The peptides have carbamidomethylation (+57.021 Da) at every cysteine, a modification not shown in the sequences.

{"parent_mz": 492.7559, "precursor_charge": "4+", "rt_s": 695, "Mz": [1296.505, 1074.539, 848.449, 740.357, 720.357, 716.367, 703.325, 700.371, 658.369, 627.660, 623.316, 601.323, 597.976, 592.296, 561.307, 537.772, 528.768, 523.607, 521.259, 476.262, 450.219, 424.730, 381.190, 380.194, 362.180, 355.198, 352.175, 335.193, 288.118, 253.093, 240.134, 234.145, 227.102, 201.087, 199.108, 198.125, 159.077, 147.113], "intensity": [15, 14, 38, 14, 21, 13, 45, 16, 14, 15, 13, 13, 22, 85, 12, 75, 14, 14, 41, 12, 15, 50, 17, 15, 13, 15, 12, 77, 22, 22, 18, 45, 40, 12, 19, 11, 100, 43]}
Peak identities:
mz,ion
147.113,y1 +K
234.145,y2 +S
335.193,y3 +T
450.219,y4 +D
521.259,y5 +A
592.296,y6 +A
720.357,y7 +Q
848.449,y8 +K
424.730,y8^2
1074.539,y10 +PE
537.772,y10^2
658.369,y12^2 +KL
627.660,y17^3
159.077,b2 +SA
288.118,b3 +E
703.325,y7-17
528.768,y10-18^2
199.108,internal-PE-28
201.087,internal-AE
227.102,internal-PE
253.093,internal-HD
355.198,internal-PEK
362.180,internal-ELH-18
380.194,internal-ELH
381.190,internal-HDK
What it could be:
1. SAELHDKLPEKQAADTSK - 99%
Molecular formula: C83H138N24O31 | Bonds covered: 13 of 17 | Protein match: propionyl-CoA carboxylase (CCNA_02261, A0A0H3CA85) | Organism: Caulobacter vibrioides | Measured neutral mass: 1966.994 Da | Order not fixed by the main ion series: L4-D6, K7-L8, P9-E10

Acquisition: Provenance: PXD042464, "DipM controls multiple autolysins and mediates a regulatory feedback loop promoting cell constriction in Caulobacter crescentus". Sample from Caulobacter vibrioides. The sample: strain: NA1000 derivative; material: cells; extract: anti-FLAG co-immunoprecipitation after formaldehyde crosslinking. Peptides were produced with trypsin as the protease. MS/MS on Q Exactive Plus, fragmentation by HCD.